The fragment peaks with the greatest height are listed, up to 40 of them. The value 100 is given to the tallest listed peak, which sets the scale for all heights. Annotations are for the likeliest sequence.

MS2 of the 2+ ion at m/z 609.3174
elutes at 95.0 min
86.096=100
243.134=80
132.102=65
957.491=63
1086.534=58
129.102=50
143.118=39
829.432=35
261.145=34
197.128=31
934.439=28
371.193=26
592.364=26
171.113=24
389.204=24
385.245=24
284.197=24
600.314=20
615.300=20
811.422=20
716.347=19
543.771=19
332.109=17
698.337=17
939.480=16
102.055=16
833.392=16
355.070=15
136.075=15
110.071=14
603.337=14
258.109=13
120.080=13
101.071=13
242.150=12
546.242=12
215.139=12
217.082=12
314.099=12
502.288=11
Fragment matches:
ion	m/z
y1	132.102
y2	261.145
y3	389.204
y4	502.288
y5	603.337
y7	833.392
y8	934.439
b2	171.113
b3	284.197
b4	385.245
b6	615.300
b7	716.347
b8	829.432
b9	957.491
b10	1086.534
y2-H2O	243.134
y3-H2O	371.193
b7-H2O	698.337
b8-H2O	811.422
b9-H2O	939.480
a2	143.118
precursor-H2O 2+	600.314
internal LT-H2O	197.128
internal LT	215.139
internal TD	217.082
internal LQ	242.150
internal QE	258.109
internal TDD-H2O	314.099
internal TDD	332.109
immonium L/I	86.096
immonium Q	101.071
immonium E	102.055
Match: GLLTDDTLQEL
How sure: 99%
Mods: none; Formula: C52H88N12O21; Theoretical neutral mass: 1216.6187 Da; Explained intensity: 85%; Bond coverage: 8 of 10; Protein: Intron Large complex component GCFC2 (GCFC2, P16383); Position in protein: 662-672; Species: Homo sapiens

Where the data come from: The sample comes from Homo sapiens. Sample details: run type: fraction series; strain: SK-N-MC expressing HLA-A*02:01; material: cells; health: Ewing sarcoma; treatment: interferon gamma; dose: 100 IU/mL; time: 24 h; extract: HLA class I peptides (bb7.2 immunoprecipitation); fraction: 7. The samples were not digested with a protease. Instrument: Orbitrap Fusion, HCD.